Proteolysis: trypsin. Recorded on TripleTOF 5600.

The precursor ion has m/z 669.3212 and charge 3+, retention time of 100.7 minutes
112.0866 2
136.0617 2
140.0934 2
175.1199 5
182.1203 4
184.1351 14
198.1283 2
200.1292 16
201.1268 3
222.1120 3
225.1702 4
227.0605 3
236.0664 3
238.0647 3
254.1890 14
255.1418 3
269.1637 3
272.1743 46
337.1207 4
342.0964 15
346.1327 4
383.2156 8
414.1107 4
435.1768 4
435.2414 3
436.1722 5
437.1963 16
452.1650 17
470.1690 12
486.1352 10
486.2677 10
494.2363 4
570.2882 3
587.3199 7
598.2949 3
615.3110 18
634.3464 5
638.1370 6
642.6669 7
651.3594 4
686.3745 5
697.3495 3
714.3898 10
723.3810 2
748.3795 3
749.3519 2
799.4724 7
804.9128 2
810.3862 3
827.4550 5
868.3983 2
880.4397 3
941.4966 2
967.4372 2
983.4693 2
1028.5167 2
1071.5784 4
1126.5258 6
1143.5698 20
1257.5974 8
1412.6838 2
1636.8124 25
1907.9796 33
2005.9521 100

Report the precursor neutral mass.
2004.942 Da; that is (m/z − 1.00728) times 3.

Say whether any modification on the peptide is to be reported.
Yes, this peptide carries phosphorylation on S15.

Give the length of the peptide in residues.
Number of residues: 17.

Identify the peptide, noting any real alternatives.
RLSEEVINSDNPGRS(ph)PR
Certainty: 99%

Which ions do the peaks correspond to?
175.1199 (y1) | 272.1743 (y2) | 749.3519 (y6) | 486.2677 (b4) | 615.3110 (b5) | 714.3898 (b6) | 827.4550 (b7) | 941.4966 (b8) | 1028.5167 (b9) | 1143.5698 (b10) | 1257.5974 (b11) | 255.1418 (y2-NH3) | 651.3594 (y6-H3PO4) | 383.2156 (y7-H3PO4++) | 880.4397 (y8-H3PO4) | 598.2949 (b5-NH3) | 697.3495 (b6-NH3) | 1126.5258 (b10-NH3) | 1636.8124 (b15-H3PO4) | 587.3199 (a5) | 799.4724 (a7) | 2005.9521 (precursor) | 112.0866 (imm(R-NH3))

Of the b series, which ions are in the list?
b4, b5, b6, b7, b8, b9, b10 and b11.

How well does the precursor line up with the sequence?
The m/z calculates to 669.3199, so the error is +2.0 ppm.

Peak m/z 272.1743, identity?
Assignment for m/z 272.1743: y2, i.e. the last 2 residues (PR), charge 1+.